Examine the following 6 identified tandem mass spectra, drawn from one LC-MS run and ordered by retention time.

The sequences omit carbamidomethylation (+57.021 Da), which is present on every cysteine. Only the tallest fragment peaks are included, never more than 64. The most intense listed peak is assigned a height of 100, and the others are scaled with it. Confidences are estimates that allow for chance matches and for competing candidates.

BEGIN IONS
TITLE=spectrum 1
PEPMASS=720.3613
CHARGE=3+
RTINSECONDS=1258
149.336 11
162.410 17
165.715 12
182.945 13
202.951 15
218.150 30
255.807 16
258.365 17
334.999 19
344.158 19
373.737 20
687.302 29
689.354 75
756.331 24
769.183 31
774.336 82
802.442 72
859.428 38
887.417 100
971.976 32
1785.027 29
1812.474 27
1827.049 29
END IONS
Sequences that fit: {"ATRNEDSIVNQELAERDAK": "90%"}
Mods: none; Mass error: +0.3 ppm; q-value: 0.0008; Observed mass: 2158.062 Da; Stretches of unproven order: A1-D6, V9-E12, A14-D17, A18-K19
Fragment annotation: 218.150 y2, 344.158 b6++, 687.302 b6, 689.354 y6, 756.331 b7-H2O, 774.336 b7, 802.442 y7, 859.428 a8, 887.417 b8

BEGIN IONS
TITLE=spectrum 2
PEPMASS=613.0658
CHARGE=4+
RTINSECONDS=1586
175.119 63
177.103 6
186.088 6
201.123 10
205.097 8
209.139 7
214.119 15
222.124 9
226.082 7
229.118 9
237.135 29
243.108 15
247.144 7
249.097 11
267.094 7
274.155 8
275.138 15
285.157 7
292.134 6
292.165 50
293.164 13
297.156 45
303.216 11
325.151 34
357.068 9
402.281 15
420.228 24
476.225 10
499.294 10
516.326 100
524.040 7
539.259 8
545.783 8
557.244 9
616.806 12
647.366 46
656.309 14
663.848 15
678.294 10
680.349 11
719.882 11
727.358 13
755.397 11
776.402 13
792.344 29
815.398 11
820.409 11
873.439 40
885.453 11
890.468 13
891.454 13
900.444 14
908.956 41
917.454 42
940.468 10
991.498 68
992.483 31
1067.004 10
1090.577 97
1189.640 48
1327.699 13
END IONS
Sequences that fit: {"YKQGGVASGFQHVVTNEMNVKR": "99%"}
Mods: none; Mass error: +0.4 ppm; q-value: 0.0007; Observed mass: 2448.234 Da; Stretches of unproven order: Y1-K2, G4-V6, S8-Q11
Fragment annotation: 175.119 y1, 177.103 internal GF-CO, 186.088 internal QG, 201.123 internal VT, 205.097 internal GF, 209.139 internal HV-CO, 214.119 internal NV, 237.135 internal HV, 243.108 internal QGG, 274.155 b2-H2O, 275.138 b2-NH3, 285.157 internal GGVA, 292.165 b2, 303.216 y2, 402.281 y3, 420.228 b3, 499.294 y4-NH3, 516.326 y4, 545.783 y9++, 647.366 y5, 663.848 y11++, 680.349 b13++, 776.402 y6, 873.439 y15++, 890.468 y7, 900.444 y16-NH3++, 908.956 y16++, 991.498 y8, 1090.577 y9, 1189.640 y10

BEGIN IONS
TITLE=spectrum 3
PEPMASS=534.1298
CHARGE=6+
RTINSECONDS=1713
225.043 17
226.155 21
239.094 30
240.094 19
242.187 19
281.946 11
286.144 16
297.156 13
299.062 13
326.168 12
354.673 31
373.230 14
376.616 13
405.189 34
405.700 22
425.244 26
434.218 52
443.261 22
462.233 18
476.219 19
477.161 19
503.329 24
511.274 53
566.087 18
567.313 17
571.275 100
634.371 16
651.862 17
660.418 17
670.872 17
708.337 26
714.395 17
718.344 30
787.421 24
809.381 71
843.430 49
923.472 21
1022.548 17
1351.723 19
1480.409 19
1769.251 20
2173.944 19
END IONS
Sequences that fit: {"LKMSEELSGGKLKPKPIDVQVITHHMQR": "90%"}
Mods: none; Mass error: -0.6 ppm; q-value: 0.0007; Observed mass: 3198.735 Da; Stretches of unproven order: L1-K2, S4-E6, L7-K15, P16-Q20, V21-I22, M26-R28
Fragment annotation: 226.155 internal KP, 242.187 b2, 286.144 y4++, 354.673 y5++, 373.230 b3, 405.189 y6++, 425.244 internal PIDV, 434.218 y3, 476.219 internal KMSE, 511.274 y8++, 571.275 y4, 708.337 y5, 718.344 b6, 787.421 y13++, 809.381 y6

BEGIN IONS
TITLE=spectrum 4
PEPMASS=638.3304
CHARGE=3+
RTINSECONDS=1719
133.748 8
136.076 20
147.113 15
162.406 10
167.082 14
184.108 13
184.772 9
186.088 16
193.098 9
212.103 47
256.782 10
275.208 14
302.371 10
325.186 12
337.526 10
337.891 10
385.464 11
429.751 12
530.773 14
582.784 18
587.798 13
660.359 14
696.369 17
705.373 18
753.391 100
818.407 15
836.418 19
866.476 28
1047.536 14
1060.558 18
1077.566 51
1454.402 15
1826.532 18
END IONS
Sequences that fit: {"FKGQMLMPNIGYGSNKK": "90%"}
Mods: none; Mass error: -0.3 ppm; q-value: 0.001; Observed mass: 1911.969 Da; Stretches of unproven order: F1-L6, P8-N9, Y12-N15
Fragment annotation: 136.076 immonium Y, 147.113 y1, 184.108 internal PN-CO, 186.088 internal GQ, 212.103 internal PN, 275.208 y2, 325.186 internal PNI, 530.773 y10-NH3++, 696.369 y6, 705.373 b6, 753.391 y7, 818.407 b7-H2O, 836.418 b7, 866.476 y8, 1077.566 y10

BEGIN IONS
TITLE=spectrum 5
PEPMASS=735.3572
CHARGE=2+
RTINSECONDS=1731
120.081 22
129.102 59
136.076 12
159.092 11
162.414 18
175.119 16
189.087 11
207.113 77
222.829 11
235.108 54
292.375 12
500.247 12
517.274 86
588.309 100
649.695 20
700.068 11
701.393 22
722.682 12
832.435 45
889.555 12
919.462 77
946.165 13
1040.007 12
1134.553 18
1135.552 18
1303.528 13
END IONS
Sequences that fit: {"SFTSQSMIAPGSTR": "99%"}
Mods: none; Mass error: +1.2 ppm; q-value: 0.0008; Observed mass: 1468.700 Da; Stretches of unproven order: S1-F2, S4-Q5, P10-T13
Fragment annotation: 120.081 immonium F, 175.119 y1, 189.087 internal TS, 207.113 a2, 235.108 b2, 500.247 y5-NH3, 517.274 y5, 588.309 y6, 701.393 y7, 832.435 y8, 919.462 y9, 1134.553 y11, 1135.552 y11 iso1

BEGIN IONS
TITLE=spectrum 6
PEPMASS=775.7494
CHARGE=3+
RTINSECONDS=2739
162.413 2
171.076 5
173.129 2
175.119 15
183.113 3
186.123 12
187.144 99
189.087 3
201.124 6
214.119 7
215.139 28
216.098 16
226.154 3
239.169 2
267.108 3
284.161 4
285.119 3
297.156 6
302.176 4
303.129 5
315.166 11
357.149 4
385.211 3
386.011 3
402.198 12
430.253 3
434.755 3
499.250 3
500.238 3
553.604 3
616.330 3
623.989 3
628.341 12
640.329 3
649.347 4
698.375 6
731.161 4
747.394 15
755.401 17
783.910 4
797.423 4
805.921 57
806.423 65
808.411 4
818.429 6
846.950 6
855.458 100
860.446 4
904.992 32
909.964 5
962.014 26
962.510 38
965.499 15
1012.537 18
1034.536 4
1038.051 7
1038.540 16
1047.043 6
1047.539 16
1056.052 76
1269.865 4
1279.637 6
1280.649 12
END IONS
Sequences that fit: {"TLSTNVVTNVNTVFAGTAGFRR": "90%"}
Mods: none; Mass error: +1.2 ppm; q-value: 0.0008; Observed mass: 2324.226 Da; Stretches of unproven order: T1-L2, V10-R21
Fragment annotation: 171.076 internal ST-H2O, 173.129 internal LS-CO, 175.119 y1, 183.113 internal LS-H2O, 186.123 internal NV-CO, 187.144 a2, 189.087 internal ST, 201.124 internal LS, 214.119 internal NV, 215.139 b2, 216.098 internal TN, 284.161 b3-H2O, 285.119 internal STN-H2O, 297.156 internal TNV-H2O, 303.129 internal STN, 315.166 internal TNV, 385.211 b4-H2O, 402.198 internal STNV, 499.250 b5-H2O, 500.238 b5-NH3, 616.330 b6, 640.329 y12-NH3++, 698.375 y13++, 747.394 y7-NH3, 755.401 y14++, 805.921 y15++, 806.423 y15++ iso1, 818.429 y8-NH3, 846.950 y16-NH3++, 855.458 y16++, 904.992 y17++, 962.014 y18++, 962.510 y18++ iso1, 965.499 y9-NH3, 1012.537 y19++, 1047.043 y20-H2O++, 1047.539 y20-NH3++, 1056.052 y20++

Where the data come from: This one is from Salmo salar. Skin mucus soluble protein (20 µg in PBS, pH 8 with ammonium bicarbonate) digested with trypsin overnight; nanoLC (Ultimate 3000) coupled to Q Exactive LC-MS/MS; MaxQuant label-free (MaxLFQ) quantification against salmon proteome. Sample details: material: skin mucus; time: 7 weeks of feeding. Digested with trypsin. Precursors were fragmented using HCD; instrument: Q Exactive.